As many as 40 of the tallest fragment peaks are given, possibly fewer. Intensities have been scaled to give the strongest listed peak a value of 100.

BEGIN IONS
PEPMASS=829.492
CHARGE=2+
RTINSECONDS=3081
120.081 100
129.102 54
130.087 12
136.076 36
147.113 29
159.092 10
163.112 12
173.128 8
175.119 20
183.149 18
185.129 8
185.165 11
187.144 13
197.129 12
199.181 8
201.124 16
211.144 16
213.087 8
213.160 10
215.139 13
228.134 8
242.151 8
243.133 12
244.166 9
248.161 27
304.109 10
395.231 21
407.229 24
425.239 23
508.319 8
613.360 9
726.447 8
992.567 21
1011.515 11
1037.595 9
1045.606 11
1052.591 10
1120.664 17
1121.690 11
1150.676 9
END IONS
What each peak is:
147.113 → y1 +K
248.161 → y2 +T
395.231 → y3 +F
508.319 → y4 +L
992.567 → y8
1120.664 → y9 +K
425.239 → b4
1037.595 → b9
1150.676 → b10 +L
129.102 → y1-H2O
130.087 → y1-NH3
407.229 → b4-H2O
185.165 → internal-VL-CO
187.144 → internal-LT-CO
197.129 → internal-LT-H2O
213.160 → internal-VL
215.139 → internal-LT
243.133 → internal-EL
120.081 → immonium F
Candidate sequences:
- [Gln->pyro-Glu]-QVLTLKEELLLFTK | near certain
Formula: C79H132N16O22
Monoisotopic mass: 1656.9702 Da
Source protein: Uncharacterized protein (pdam_00014282, A0A3M6V481)
Residues the ladder does not order: Q1-T4, E7-L9

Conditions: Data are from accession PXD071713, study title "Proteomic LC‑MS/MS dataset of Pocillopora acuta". The biological material was derived from Pocillopora acuta. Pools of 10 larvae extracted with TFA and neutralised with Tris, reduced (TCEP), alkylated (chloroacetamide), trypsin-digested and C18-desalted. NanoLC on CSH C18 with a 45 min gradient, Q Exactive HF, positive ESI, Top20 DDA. Protease for the digest: trypsin. Spectra from Q Exactive HF, fragmentation method HCD.